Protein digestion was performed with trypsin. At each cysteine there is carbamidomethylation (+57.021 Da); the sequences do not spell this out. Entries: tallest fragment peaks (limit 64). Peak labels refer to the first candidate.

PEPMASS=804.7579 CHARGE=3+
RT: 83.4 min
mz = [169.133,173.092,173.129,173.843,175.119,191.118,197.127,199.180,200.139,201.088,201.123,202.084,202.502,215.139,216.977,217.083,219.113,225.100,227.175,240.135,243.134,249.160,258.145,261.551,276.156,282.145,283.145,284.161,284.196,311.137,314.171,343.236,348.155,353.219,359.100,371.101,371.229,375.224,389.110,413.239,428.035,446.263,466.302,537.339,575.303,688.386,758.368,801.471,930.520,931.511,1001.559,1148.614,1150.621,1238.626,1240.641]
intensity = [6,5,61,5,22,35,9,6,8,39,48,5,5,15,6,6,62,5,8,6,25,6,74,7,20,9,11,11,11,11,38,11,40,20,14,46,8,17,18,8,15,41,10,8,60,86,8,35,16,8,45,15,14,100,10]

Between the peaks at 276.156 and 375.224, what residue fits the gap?
Subtraction gives 99.068, which matches the residue mass of valine (V) (99.068).

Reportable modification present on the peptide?
No modifications to list.

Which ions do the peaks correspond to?
- internal-AT, 173.09
- a2+, 173.13
- internal-FA-CO, 191.12
- internal-LL-CO, 199.18
- internal-EA, 201.09
- b2+, 201.12
- internal-EI-CO, 215.14
- internal-SE, 217.08
- internal-FA, 219.11
- internal-LL, 227.18
- b3-H2O+, 240.14
- internal-EI, 243.13
- b3+, 258.15
- y2+, 276.16
- internal-YF-CO, 283.15
- internal-IGL, 284.20
- internal-YF, 311.14
- internal-AEI, 314.17
- a4+, 343.24
- internal-FAE, 348.16
- b4-H2O+, 353.22
- b4+, 371.23
- y3+, 375.22
- internal-IEAV, 413.24
- y4+, 446.26
- b5-H2O+, 466.30
- b6-H2O+, 537.34
- y5+, 575.30
- y6+, 688.39
- y7+, 801.47
- y8+, 930.52
- y9+, 1001.56
- y10+, 1148.61

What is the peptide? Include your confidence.
* SIGLLATSSEAAYFAEIIEAVEK - 0.99